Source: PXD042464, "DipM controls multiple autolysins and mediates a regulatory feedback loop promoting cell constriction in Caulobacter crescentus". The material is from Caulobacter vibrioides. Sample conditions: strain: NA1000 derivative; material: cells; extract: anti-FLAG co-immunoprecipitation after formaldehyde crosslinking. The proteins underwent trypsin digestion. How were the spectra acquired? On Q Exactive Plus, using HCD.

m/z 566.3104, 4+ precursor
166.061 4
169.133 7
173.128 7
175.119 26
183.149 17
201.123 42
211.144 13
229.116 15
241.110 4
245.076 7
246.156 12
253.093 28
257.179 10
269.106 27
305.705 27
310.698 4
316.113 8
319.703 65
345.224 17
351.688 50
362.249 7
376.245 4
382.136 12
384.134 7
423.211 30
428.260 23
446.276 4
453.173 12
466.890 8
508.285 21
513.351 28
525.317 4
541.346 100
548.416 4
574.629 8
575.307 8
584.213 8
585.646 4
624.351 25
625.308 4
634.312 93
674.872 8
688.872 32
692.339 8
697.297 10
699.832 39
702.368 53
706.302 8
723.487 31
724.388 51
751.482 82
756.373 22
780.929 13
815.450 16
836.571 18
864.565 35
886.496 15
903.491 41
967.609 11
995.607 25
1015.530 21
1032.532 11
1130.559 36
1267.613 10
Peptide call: TRLGIPLLMHDEALHGYVAR, 99%
Mods: none | Calculated monoisotopic mass: 2261.2103 Da | Mass error: +1.0 ppm | Protein match: beta-glucosidase (CCNA_03149, A0A0H3CBJ4) | Protein's organism: Caulobacter vibrioides
Interpreted peaks:
166.061 4 unassigned
169.133 7 unassigned
173.128 7 unassigned
175.119 26 y1
183.149 17 int IP-CO
201.123 42 unassigned
211.144 13 int IP
229.116 15 unassigned
241.110 4 int MH-CO
245.076 7 int DE
246.156 12 y2
253.093 28 int HD
257.179 10 unassigned
269.106 27 int MH
305.705 27 unassigned
310.698 4 b6-H2O^2
316.113 8 int DEA
319.703 65 b6^2
345.224 17 y3
351.688 50 y6^2
362.249 7 unassigned
376.245 4 b7^2
382.136 12 int HDE
384.134 7 int MHD
423.211 30 y11^3
428.260 23 b4
446.276 4 unassigned
453.173 12 int HDEA
466.890 8 y12^3
508.285 21 y4
513.351 28 a5
525.317 4 unassigned
541.346 100 b5
548.416 4 unassigned
574.629 8 y15^3
575.307 8 unassigned
584.213 8 unassigned
585.646 4 b16^3
624.351 25 b11^2
625.308 4 y11-H2O^2
634.312 93 y11^2
674.872 8 unassigned
688.872 32 b12^2
692.339 8 unassigned
697.297 10 unassigned
699.832 39 y12^2
702.368 53 y6
706.302 8 unassigned
723.487 31 a7
724.388 51 b13^2
751.482 82 b7
756.373 22 y13^2
780.929 13 b14^2
815.450 16 y7
836.571 18 a8
864.565 35 b8
886.496 15 y8
903.491 41 unassigned
967.609 11 a9
995.607 25 b9
1015.530 21 y9
1032.532 11 unassigned
1130.559 36 y10
1267.613 10 y11